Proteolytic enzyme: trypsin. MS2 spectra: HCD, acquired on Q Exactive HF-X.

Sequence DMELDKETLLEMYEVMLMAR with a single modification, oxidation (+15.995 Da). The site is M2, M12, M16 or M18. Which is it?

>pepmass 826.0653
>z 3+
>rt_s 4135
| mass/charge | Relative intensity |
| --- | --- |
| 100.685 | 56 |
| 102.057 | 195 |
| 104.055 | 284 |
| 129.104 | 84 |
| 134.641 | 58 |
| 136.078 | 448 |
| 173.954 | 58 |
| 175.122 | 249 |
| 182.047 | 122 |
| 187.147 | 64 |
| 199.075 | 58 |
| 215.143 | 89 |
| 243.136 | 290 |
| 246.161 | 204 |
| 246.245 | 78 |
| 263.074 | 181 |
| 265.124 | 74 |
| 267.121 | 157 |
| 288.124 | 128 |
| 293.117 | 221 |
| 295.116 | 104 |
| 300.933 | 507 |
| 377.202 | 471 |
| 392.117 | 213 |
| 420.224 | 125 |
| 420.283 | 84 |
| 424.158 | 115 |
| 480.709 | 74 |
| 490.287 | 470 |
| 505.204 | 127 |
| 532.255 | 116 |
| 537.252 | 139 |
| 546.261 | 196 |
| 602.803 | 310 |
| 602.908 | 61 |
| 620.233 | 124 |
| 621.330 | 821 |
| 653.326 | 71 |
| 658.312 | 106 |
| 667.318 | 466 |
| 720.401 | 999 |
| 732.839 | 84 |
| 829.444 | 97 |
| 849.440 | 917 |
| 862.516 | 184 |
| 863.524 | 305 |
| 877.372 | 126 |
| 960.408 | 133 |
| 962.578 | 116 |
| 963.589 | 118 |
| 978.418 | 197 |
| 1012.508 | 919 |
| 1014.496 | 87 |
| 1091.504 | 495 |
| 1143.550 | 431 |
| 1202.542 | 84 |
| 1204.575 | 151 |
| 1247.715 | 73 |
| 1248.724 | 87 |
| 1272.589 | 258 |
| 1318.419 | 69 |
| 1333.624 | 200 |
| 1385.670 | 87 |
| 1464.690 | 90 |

The site is M2, that is, DM[Oxidation]ELDKETLLEMYEVMLMAR. The ions b11 2+ at 667.318, b9 at 1091.504 and y9 at 1143.550 fit M2 and not M12. y6 at 720.401, y7 at 849.440 and y8 at 1012.508 can be explained by M2 but not by M16. The assignment to M2 agrees with y6 at 720.401, y7 at 849.440 and y8 at 1012.508, while the assignment to M18 does not.

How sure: firm, 99%
Peak annotations: immonium E = 102.057 | immonium M = 104.055 | immonium Y = 136.078 | y1 = 175.122 | int(TL-CO) = 187.147 | b2-CH4SO = 199.075 | int(TL) = 215.143 | int(EL) = 243.136 | y2 = 246.161 | b2 = 263.074 | int(YE-CO) = 265.124 | int(MY-CO) = 267.121 | int(YE) = 293.117 | int(MY) = 295.116 | y3 = 377.202 | b3 = 392.117 | int(EMY) = 424.158 | b8-H2O 2+ = 480.709 | y4 = 490.287 | b4 = 505.204 | b9-H2O 2+ = 537.252 | b9 2+ = 546.261 | b10 2+ = 602.803 | b5 = 620.233 | y5 = 621.330 | b11-H2O 2+ = 658.312 | b11 2+ = 667.318 | y6 = 720.401 | b12 2+ = 732.839 | y7 = 849.440 | b7 = 877.372 | b8-H2O = 960.408 | b8 = 978.418 | y8 = 1012.508 | b9 = 1091.504 | y9 = 1143.550 | b10 = 1204.575 | y10 = 1272.589 | b11 = 1333.624 | y11 = 1385.670 | b12 = 1464.690